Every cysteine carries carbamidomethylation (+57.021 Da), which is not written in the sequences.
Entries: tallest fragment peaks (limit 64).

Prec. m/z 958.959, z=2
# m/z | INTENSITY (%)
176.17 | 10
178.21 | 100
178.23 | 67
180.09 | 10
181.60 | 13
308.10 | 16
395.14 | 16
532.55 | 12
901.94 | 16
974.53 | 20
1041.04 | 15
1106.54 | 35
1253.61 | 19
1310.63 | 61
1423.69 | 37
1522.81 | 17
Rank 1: CFSVLGFCK[+114.0429]SSQVQR [90%]
PTMs: a diglycine remnant of ubiquitin on K9
Theoretical neutral mass: 1915.9033 Da
Explained intensity: 43%
Backbone bonds with an ion: 6 of 14
Protein match: X-ray repair cross-complementing protein 5 (XRCC5, P13010)
Species: Homo sapiens
Precursor neutral mass: 1915.903 Da
Residues the ladder does not order: C1-F2, C8-R15
Matched peaks: 308.10 is b2, 395.14 is b3, 1106.54 is y8, 1253.61 is y9, 1310.63 is y10, 1423.69 is y11, 1522.81 is y12

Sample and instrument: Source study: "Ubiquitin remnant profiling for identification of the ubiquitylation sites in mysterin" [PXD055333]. The sample derives from Homo sapiens. The enzyme used for digestion was trypsin. Peptides were fragmented with HCD and the spectra were recorded on Orbitrap Fusion Lumos.